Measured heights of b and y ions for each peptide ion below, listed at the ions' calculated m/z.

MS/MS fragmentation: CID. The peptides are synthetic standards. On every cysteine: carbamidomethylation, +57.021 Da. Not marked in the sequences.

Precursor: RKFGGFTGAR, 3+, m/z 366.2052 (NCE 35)
> 143.1053 [0.01] (b2++)
> 152.0924 [0.01] (y3++)
> 175.1190 [0.09] (y1)
> 202.6162 [0.14] (y4++)
> 216.6395 [0.04] (b3++)
> 245.1503 [0.03] (b4++)
> 246.1561 [0.07] (y2)
> 273.6610 [0.04] (b5++)
> 276.1505 [0.09] (y5++)
> 285.2033 [0.08] (b2)
> 303.1775 [0.70] (y3)
> 304.6612 [0.02] (y6++)
> 333.1719 [1.00] (y7++)
> 347.1952 [0.19] (b6++)
> 397.7190 [0.04] (b7++)
> 404.2252 [0.86] (y4)
> 406.7061 [0.02] (y8++)
> 426.2298 [0.02] (b8++)
> 432.2718 [0.05] (b3)
> 461.7483 [0.05] (b9++)
> 470.7536 [0.05] (y9++)
> 489.2932 [0.09] (b4)
> 546.3147 [0.12] (b5)
> 551.2936 [0.09] (y5)
> 608.3151 [0.05] (y6)
> 665.3365 [0.06] (y7)
> 693.3831 [0.07] (b6)
> 794.4308 [0.01] (b7)
> 812.4050 [0.03] (y8)
> 922.4894 [0.01] (b9)

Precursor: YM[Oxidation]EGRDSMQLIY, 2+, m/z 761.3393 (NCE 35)
> 295.1652 [0.06] (y2)
> 311.1060 [0.02] (b2)
> 408.2493 [0.03] (y3)
> 428.1687 [0.01] (b7++)
> 440.1486 [0.01] (b3)
> 497.1701 [0.03] (b4)
> 513.2579 [0.01] (y8++)
> 536.3079 [0.03] (y4)
> 541.7686 [0.02] (y9++)
> 557.7183 [0.10] (b9++)
> 606.2899 [0.13] (y10++)
> 614.2603 [0.91] (b10++)
> 653.2712 [0.13] (b5)
> 667.3484 [0.02] (y5)
> 670.8023 [1.00] (b11++)
> 768.2981 [0.01] (b6)
> 855.3301 [0.01] (b7)
> 869.4073 [0.02] (y7)
> 986.3706 [0.05] (b8)
> 1025.5084 [0.01] (y8)
> 1082.5299 [0.01] (y9)
> 1114.4292 [0.04] (b9)
> 1211.5725 [0.02] (y10)
> 1227.5133 [0.15] (b10)
> 1340.5973 [0.02] (b11)
> 1358.6079 [0.01] (y11)

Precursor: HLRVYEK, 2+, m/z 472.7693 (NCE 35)
> 147.1128 [0.21] (y1)
> 251.1503 [0.23] (b2)
> 276.1554 [0.43] (y2)
> 335.1952 [0.15] (b5++)
> 399.7165 [0.71] (b6++)
> 404.2398 [0.09] (y6++)
> 407.2514 [0.11] (b3)
> 439.2187 [0.20] (y3)
> 506.3198 [0.12] (b4)
> 538.2871 [0.10] (y4)
> 669.3831 [0.41] (b5)
> 694.3882 [0.37] (y5)
> 798.4257 [1.00] (b6)
> 807.4723 [0.34] (y6)

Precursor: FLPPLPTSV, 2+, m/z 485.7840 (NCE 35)
> 205.1183 [0.04] (y2)
> 261.1598 [0.17] (b2)
> 306.1660 [0.01] (y3)
> 358.2125 [0.04] (b3)
> 403.2187 [0.99] (y4)
> 455.2653 [0.04] (b4)
> 516.3028 [0.03] (y5)
> 568.3494 [1.00] (b5)
> 613.3555 [0.07] (y6)
> 665.4021 [0.02] (b6)
> 710.4083 [0.25] (y7)
> 766.4498 [0.08] (b7)
> 823.4924 [0.01] (y8)
> 853.4818 [0.07] (b8)

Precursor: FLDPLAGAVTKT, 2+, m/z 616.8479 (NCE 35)
> 248.1605 [0.06] (y2)
> 261.1598 [0.30] (b2)
> 288.6712 [0.01] (y6++)
> 349.2082 [0.10] (y3)
> 376.1867 [0.61] (b3)
> 380.7318 [0.01] (y8++)
> 429.2582 [0.12] (y9++)
> 448.2766 [0.09] (y4)
> 473.2395 [0.01] (b4)
> 486.7717 [0.14] (y10++)
> 519.3137 [0.03] (y5)
> 543.3137 [0.01] (y11++)
> 557.3188 [0.07] (b11++)
> 576.3351 [0.23] (y6)
> 586.3235 [0.13] (b5)
> 647.3723 [0.13] (y7)
> 657.3607 [0.31] (b6)
> 714.3821 [0.06] (b7)
> 760.4564 [0.03] (y8)
> 785.4192 [0.15] (b8)
> 857.5091 [1.00] (y9)
> 884.4876 [0.23] (b9)
> 972.5360 [0.79] (y10)
> 985.5353 [0.23] (b10)
> 1085.6201 [0.01] (y11)
> 1113.6302 [0.02] (b11)

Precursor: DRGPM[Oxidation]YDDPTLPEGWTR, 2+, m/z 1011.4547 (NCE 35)
> 329.1568 [0.01] (b3)
> 426.2096 [0.01] (b4)
> 462.2459 [0.01] (y3)
> 480.2509 [0.01] (y8++)
> 519.2674 [0.07] (y4)
> 532.2111 [0.01] (b9++)
> 573.2449 [0.01] (b5)
> 582.7349 [0.01] (b10++)
> 586.2908 [0.01] (y10++)
> 639.2770 [0.01] (b11++)
> 648.3100 [0.01] (y5)
> 687.8033 [0.01] (b12++)
> 725.3359 [0.01] (y12++)
> 736.3083 [0.02] (b6)
> 745.3628 [0.05] (y6)
> 752.3246 [0.01] (b13++)
> 780.8354 [0.01] (b14++)
> 798.8536 [0.01] (y13++)
> 847.3799 [0.01] (y14++)
> 851.3352 [0.18] (b7)
> 858.4468 [0.01] (y7)
> 873.8751 [0.01] (b15++)
> 875.8907 [0.01] (y15++)
> 953.9412 [0.30] (y16++)
> 959.4945 [0.01] (y8)
> 966.3622 [0.56] (b8)
> 1056.5472 [1.00] (y9)
> 1063.4149 [0.01] (b9)
> 1164.4626 [0.01] (b10)
> 1171.5742 [0.18] (y10)
> 1277.5466 [0.03] (b11)
> 1286.6012 [0.01] (y11)
> 1374.5995 [0.01] (b12)
> 1449.6644 [0.01] (y12)
> 1503.6421 [0.03] (b13)
> 1560.6635 [0.01] (b14)
> 1693.7527 [0.01] (y14)
> 1746.7428 [0.01] (b15)
> 1750.7742 [0.01] (y15)
> 1847.7905 [0.01] (b16)